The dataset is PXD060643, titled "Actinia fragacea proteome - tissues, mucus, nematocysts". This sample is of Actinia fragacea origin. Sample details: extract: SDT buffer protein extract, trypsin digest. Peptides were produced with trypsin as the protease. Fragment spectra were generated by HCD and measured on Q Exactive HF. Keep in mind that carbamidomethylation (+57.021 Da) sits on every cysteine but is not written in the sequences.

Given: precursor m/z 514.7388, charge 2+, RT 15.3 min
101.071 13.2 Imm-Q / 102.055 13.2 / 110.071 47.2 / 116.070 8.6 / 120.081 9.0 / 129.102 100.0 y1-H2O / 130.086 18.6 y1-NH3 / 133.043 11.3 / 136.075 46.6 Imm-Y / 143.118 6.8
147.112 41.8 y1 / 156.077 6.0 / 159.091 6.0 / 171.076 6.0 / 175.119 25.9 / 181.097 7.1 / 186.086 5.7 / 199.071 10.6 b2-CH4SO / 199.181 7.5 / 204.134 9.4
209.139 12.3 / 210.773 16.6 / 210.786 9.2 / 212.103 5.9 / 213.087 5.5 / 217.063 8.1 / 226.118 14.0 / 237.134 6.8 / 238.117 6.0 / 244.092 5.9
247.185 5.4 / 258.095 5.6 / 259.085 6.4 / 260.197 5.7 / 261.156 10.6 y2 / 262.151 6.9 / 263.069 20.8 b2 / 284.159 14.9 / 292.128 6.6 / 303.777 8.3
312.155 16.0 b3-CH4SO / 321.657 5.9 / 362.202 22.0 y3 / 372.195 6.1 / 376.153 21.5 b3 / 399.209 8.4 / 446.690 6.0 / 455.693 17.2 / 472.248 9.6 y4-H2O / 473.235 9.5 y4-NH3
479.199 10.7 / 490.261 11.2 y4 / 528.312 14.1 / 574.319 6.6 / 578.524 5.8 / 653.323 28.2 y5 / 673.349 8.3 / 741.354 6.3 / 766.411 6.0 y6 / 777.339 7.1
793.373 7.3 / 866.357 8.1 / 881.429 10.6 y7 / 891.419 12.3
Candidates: {"M[Oxidation]DLYQTNK": "99%"}
Calculated monoisotopic mass: 1027.4644 Da | Error: -1.4 ppm | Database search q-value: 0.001 | Measured neutral mass: 1027.463 Da | Order not shown by the fragments: none